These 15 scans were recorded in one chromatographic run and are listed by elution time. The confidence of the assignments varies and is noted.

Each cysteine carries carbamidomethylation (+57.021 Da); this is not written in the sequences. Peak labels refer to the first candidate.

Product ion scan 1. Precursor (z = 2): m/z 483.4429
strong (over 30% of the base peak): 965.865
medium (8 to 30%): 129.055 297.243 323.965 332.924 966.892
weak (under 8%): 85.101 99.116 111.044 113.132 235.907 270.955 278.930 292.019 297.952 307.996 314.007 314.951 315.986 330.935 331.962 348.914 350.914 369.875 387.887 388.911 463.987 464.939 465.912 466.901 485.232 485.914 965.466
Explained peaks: no ion series assigned
Potential peptides: unknown

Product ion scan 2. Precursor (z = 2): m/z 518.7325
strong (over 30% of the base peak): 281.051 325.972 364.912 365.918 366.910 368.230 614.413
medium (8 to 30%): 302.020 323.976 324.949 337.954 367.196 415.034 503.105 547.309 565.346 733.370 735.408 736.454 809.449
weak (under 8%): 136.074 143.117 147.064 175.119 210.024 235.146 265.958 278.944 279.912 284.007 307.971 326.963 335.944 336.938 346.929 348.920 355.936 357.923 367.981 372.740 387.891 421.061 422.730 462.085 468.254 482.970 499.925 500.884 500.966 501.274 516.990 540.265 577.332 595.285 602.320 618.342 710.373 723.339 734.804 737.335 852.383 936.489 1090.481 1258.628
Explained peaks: no ion series assigned
Potential peptides: no reliable match

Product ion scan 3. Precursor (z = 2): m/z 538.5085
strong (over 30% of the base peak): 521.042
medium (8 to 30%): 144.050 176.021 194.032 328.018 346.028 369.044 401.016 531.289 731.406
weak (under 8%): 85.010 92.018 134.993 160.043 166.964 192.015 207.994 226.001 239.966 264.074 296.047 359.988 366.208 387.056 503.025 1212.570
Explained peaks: no ion series assigned
Potential peptides: none found

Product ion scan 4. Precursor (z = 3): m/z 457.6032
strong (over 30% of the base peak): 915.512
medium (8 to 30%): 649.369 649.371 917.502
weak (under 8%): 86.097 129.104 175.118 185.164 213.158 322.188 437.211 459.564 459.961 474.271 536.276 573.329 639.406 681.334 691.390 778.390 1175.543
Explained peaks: 175.118 (y1) | 86.097 (imm L/I) | 474.271 (y4) | 573.329 (y5)
Potential peptides:
1) LAKDEKLVGLER (leaning)

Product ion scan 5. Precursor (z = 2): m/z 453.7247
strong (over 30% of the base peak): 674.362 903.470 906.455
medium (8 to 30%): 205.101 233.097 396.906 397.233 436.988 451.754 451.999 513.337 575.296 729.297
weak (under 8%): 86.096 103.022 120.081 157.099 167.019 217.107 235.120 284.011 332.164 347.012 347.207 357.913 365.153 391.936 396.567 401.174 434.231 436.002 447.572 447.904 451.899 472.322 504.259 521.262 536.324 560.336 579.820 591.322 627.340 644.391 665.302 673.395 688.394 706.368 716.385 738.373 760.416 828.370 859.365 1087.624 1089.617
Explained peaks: no ion series assigned
Potential peptides: unidentified

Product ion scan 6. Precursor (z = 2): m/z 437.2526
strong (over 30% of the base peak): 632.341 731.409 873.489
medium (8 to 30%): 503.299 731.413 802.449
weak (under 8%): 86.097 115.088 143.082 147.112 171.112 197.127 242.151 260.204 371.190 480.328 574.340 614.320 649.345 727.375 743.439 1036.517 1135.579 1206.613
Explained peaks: no ion series assigned
Potential peptides: no confident match

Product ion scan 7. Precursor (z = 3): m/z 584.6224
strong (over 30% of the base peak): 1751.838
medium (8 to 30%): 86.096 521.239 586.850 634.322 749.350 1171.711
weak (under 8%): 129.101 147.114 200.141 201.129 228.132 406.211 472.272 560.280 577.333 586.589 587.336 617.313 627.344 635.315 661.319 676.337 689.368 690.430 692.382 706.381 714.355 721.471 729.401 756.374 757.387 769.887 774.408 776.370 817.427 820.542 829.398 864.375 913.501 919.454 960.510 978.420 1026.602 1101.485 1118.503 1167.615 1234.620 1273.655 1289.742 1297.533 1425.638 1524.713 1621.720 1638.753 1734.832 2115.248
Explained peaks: no ion series assigned
Potential peptides: no confident match

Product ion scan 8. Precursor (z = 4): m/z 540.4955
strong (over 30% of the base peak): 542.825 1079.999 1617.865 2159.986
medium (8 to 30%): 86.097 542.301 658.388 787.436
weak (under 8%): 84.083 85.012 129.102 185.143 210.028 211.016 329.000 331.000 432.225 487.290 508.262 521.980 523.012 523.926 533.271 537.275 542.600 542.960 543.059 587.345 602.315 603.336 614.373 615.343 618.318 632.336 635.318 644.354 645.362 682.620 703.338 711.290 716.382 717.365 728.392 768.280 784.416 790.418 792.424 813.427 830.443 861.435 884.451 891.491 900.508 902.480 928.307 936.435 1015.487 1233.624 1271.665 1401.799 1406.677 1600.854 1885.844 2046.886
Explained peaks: 86.097 (imm L/I) | 717.365 (y7) | 830.443 (y8) | 432.225 (y4) | 1885.844 (y17) | 129.102 (y1-H2O) | 682.620 (y18^3+) | 813.427 (y8-NH3)
Potential peptides:
1) LCDGDHDIDCKIDGIGPMK (leaning)

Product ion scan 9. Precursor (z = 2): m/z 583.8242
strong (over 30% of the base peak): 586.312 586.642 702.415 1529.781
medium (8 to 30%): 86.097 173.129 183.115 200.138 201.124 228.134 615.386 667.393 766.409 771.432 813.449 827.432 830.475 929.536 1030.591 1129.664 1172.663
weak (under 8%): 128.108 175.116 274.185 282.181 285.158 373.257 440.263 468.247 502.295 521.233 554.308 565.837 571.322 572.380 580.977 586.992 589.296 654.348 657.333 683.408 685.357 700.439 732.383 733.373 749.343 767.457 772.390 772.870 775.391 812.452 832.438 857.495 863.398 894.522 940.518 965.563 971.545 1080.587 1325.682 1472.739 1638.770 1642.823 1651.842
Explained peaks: no ion series assigned
Potential peptides: none found

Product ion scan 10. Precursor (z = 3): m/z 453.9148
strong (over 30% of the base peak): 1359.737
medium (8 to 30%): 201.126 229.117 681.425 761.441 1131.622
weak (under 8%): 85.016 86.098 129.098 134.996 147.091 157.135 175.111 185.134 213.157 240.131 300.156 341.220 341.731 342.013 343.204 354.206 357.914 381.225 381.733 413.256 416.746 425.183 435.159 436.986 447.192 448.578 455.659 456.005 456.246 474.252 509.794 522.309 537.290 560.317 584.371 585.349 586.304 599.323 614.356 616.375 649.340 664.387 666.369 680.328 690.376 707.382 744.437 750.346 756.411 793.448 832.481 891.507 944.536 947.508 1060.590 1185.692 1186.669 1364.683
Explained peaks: no ion series assigned
Potential peptides: unidentified

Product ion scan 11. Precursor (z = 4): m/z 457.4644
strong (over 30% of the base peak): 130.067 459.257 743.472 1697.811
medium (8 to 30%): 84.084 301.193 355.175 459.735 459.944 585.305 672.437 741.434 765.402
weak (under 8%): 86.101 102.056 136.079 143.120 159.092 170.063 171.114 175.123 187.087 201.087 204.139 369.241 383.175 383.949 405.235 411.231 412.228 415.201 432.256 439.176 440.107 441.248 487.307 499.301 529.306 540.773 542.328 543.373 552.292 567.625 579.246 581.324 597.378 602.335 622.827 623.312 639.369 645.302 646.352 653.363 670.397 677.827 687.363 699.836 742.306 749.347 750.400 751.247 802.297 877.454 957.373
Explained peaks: no ion series assigned
Potential peptides: unassigned

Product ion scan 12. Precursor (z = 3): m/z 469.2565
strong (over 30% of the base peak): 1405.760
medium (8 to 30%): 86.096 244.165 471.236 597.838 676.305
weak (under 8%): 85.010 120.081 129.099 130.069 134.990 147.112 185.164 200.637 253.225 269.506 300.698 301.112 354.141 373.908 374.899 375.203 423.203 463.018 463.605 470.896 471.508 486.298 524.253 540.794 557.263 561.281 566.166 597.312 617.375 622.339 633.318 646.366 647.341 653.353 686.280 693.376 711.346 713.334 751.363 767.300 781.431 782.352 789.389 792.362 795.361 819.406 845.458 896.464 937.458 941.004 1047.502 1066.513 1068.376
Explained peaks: 676.305 (y5) | 86.096 (imm L/I) | 244.165 (y2) | 185.164 (a2) | 597.312 (y9^2+) | 561.281 (y4) | 617.375 (b5) | 147.112 (y1) | 524.253 (y8-H2O^2+) | 375.203 (y3) | 120.081 (imm F) | 789.389 (y6) | 845.458 (b7) | 1047.502 (y8-H2O)
Potential peptides:
1) LVKEFIDWMPK (fairly confident)
Monoisotopic mass: 1404.7475 Da
Intensity explained: 23%
Protein match: NADH-quinone oxidoreductase subunit C/D (nuoC, C3JY83)
Protein positions: 374-384

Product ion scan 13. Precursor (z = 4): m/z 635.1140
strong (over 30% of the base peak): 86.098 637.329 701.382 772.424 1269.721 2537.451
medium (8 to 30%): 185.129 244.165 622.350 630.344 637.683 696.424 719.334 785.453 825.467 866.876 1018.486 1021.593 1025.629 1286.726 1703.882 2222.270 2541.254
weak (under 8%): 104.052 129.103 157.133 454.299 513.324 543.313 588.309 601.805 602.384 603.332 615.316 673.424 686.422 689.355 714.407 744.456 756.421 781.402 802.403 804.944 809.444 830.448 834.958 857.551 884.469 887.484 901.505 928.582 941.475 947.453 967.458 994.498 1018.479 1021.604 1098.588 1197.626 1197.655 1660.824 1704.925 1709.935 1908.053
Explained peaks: 2537.451 (prec) | 86.098 (imm L/I) | 1025.629 (y11) | 622.350 (b19^3+) | 185.129 (b2) | 2222.270 (y23) | 744.456 (y8) | 781.402 (b8-H2O) | 673.424 (y7) | 104.052 (imm M) | 857.551 (y9) | 513.324 (y11^2+) | 129.103 (y1-H2O) | 157.133 (a2) | 602.384 (y6) | 928.582 (y10)
Potential peptides:
1) LAMPSEAVVKGDSKVPAIAAASILAK (fairly confident)
Monoisotopic mass: 2536.4298 Da
Intensity explained: 35%
Protein match: Ribonuclease HII (rnhB, A0A5E6MRE0)
Protein positions: 122-147

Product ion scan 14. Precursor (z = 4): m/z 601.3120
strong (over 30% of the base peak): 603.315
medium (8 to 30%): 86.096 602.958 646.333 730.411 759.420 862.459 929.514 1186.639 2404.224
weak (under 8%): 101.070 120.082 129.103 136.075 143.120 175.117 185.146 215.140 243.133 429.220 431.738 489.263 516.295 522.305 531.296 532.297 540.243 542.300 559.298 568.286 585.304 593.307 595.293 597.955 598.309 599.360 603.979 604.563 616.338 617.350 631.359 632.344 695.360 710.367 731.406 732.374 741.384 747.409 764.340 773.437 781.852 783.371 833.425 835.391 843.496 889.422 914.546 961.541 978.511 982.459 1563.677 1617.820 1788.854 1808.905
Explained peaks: no ion series assigned
Potential peptides: unidentified

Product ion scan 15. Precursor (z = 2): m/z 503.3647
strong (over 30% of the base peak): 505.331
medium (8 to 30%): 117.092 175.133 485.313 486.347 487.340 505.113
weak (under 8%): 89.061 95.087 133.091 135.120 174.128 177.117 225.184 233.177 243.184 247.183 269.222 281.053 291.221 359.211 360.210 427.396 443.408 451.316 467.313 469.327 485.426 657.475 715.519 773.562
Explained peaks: no ion series assigned
Potential peptides: no confident match

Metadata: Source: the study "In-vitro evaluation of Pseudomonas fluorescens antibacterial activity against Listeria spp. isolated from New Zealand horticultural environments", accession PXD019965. The specimen is from Pseudomonas fluorescens. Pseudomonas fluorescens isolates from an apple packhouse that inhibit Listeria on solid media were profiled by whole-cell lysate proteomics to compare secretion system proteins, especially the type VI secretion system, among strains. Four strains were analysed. The sample: material: cells; medium: BHI broth; time: 24 h growth; extract: whole-cell lysate, tryptic digest. Proteins were proteolysed with trypsin. Data were collected on TripleTOF 6600.